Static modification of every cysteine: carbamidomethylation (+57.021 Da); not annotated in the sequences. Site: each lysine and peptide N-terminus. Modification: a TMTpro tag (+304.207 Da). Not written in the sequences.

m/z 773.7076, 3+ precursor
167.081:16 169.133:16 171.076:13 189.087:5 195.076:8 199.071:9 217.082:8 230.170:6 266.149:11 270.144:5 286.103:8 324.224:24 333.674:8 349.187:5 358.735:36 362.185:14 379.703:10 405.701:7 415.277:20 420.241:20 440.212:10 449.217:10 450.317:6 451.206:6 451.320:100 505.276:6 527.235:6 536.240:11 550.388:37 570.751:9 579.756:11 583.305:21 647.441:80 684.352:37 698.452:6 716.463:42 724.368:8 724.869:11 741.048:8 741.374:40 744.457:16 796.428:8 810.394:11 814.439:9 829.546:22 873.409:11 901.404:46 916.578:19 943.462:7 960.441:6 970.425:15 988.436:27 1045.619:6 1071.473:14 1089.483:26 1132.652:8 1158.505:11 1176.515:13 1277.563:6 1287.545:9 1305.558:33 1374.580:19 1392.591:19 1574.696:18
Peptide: DYTGCSTSESLS(ph)PVK (near certain, 99%)
Modifications: phosphorylation on S12
Chemical formula: C83[13C]14H158N19[15N]4O37PS
Monoisotopic mass: 2318.0998 Da
Precursor mass error: +0.5 ppm
Matched intensity: 77%
Bonds covered: 14 of 14
Observed mass: 2318.101 Da
Order not fixed by the main ion series: none
Ions assigned:
451.32: y1
550.39: y2
647.44: y3
324.22: y3 2+
814.44: y4
420.24: b1
583.31: b2
684.35: b3
741.37: b4
901.40: b5
988.44: b6
1089.48: b7
1176.52: b8
1305.56: b9
1392.59: b10
716.46: y4-H3PO4
796.43: y4-H2O
358.74: y4-H3PO4 2+
829.55: y5-H3PO4
415.28: y5-H3PO4 2+
916.58: y6-H3PO4
1045.62: y7-H3PO4
1132.65: y8-H3PO4
970.43: b6-H2O
1071.47: b7-H2O
1158.51: b8-H2O
1287.55: b9-H2O
1374.58: b10-H2O
1574.70: b12-H3PO4
873.41: a5
960.44: a6
1277.56: a9
741.05: prec-H3PO4 3+
171.08: int. ST-H2O
189.09: int. ST
199.07: int. SE-H2O
217.08: int. SE

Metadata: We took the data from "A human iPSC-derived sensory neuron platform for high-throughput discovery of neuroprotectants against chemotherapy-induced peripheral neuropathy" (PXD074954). This one is from Homo sapiens. Experimental condition: run type: fraction series; extract: Fe-NTA phosphopeptide enrichment; fraction: 4. The sample was digested using trypsin. Fragment spectra were generated by HCD and measured on Orbitrap Ascend.